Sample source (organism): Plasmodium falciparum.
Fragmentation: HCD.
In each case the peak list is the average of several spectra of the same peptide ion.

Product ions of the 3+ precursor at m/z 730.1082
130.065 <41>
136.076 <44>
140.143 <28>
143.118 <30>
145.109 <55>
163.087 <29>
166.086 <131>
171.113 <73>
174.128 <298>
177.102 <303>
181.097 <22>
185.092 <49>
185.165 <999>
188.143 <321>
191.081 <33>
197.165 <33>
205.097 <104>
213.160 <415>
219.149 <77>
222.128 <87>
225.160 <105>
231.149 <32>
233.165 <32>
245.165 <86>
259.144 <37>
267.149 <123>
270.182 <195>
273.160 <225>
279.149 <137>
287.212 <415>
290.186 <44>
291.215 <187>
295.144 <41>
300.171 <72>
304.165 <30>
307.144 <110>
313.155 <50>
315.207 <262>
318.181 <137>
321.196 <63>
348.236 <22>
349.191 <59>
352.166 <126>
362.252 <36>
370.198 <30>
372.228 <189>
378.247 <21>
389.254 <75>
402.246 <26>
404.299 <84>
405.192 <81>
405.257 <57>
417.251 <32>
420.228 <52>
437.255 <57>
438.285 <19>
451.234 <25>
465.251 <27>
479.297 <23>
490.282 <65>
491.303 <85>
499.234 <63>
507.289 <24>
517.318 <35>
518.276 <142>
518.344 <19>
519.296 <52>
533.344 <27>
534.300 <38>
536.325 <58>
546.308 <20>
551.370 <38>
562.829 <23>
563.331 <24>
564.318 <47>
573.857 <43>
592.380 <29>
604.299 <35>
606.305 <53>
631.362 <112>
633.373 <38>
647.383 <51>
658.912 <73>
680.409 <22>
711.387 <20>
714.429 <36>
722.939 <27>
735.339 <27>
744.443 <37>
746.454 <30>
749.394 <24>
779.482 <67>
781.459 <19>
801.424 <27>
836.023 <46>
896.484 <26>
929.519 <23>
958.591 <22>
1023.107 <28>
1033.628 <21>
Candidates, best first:
1. [+144.1021]-EMIILQGIINK[+144.1021]LENK[+144.1021] (highly likely, 90%)
PTMs: an iTRAQ 4-plex tag on the N-terminus, an iTRAQ 4-plex tag on K11 and an iTRAQ 4-plex tag on K15
Formula: C90[13C]9H174N23[15N]3O26S
Monoisotopic mass: 2187.3026 Da
Share of listed intensity explained: 15%
Backbone bonds with an ion: 12 of 14
Ions assigned:
291.215 → y_1+
405.257 → y_2+
534.300 → y_3+
647.383 → y_4+
1033.628 → y_6+
517.318 → y_6++
573.857 → y_7++
658.912 → y_9++
722.939 → y_10++
779.482 → y_11++
836.023 → y_12++
405.192 → b_2+
518.276 → b_3+
631.362 → b_4+
744.443 → b_5+
929.519 → b_7+
259.144 → y_3-NH3++
714.429 → y_10-NH3++
490.282 → a_3+
145.109 → cleaved tag